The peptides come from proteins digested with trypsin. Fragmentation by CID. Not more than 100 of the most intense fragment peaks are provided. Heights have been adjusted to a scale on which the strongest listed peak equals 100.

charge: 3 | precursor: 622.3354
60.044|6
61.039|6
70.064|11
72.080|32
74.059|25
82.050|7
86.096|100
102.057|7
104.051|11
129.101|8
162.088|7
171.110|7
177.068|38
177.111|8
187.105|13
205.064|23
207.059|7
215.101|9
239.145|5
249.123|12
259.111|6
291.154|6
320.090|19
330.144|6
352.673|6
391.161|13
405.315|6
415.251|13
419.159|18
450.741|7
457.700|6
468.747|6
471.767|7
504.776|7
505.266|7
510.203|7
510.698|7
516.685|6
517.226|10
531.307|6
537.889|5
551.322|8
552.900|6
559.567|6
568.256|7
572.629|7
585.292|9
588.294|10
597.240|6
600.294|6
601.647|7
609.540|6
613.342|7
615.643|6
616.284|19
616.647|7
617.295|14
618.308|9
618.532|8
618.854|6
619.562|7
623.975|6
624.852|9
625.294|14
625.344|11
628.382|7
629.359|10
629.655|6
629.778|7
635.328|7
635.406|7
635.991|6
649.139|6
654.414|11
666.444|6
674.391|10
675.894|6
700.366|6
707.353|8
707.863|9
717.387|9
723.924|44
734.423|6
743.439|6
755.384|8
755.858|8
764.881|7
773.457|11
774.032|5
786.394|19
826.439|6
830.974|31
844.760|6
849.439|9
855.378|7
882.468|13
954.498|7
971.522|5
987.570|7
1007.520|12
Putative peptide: TCDVVVKLPDMILYQK - 99%
PTMs: none | Calculated monoisotopic mass: 1863.9838 Da | Error: +0.3 ppm | Intensity explained: 44% | Stretches of unproven order: K7-L8, P9-I12, L13-Q15
Peak assignments:
86.096 → immonium L/I
723.924 → y12(2+)
177.068 → a2
72.080 → immonium V
830.974 → y14(2+)
74.059 → y1(2+)
205.064 → b2
320.090 → b3
419.159 → b4
617.295 → b6
391.161 → a4
882.468 → y15(2+)
1007.520 → y8
104.051 → immonium M
773.457 → y13(2+)
70.064 → immonium P
674.391 → y11(2+)
215.101 → internal DV
624.852 → y10(2+)
129.101 → y1-H2O
551.322 → y4